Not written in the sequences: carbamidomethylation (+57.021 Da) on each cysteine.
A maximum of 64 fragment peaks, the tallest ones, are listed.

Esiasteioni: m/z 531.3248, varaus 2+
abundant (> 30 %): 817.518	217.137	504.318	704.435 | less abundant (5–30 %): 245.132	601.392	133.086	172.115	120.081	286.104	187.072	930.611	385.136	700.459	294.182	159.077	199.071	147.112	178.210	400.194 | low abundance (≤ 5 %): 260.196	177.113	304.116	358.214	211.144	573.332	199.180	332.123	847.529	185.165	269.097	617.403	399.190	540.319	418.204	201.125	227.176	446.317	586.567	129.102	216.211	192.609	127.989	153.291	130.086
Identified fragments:
m/z 817.518: y7+
m/z 217.137: a2+
m/z 504.318: y4+
m/z 704.435: y6+
m/z 245.132: b2+
m/z 120.081: F immonium
m/z 930.611: y8+
m/z 294.182: y2+
m/z 147.112: y1+
m/z 358.214: b3+
m/z 211.144: int. IP
m/z 199.180: int. II-CO
m/z 617.403: y5+
m/z 540.319: b5-H2O+
m/z 201.125: int. IS
m/z 227.176: int. II
m/z 129.102: y1-H2O+
m/z 130.086: y1-NH3+
Candidates, best first:
#1 MIISIPLFK (very high, 99%)
Modifications: none
Monoisotopic mass: 1060.6355 Da
Error: -0.4 ppm
Organism: Trichoplusia ni
Precursor neutral mass: 1060.635 Da
Residues whose order the peaks leave open: P6-L7

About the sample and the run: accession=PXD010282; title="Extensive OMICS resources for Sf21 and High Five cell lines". Species listed for the study: Spodoptera frugiperda and Trichoplusia ni. Conditions of this sample: strain: High Five; material: cells; extract: tryptic peptides, high pH reversed-phase prefractionated; method: MaxQuant Andromeda peak list, HCD FTMS. Digestion was done with trypsin. The software merged each recognised isotope cluster into one peak at charge 1.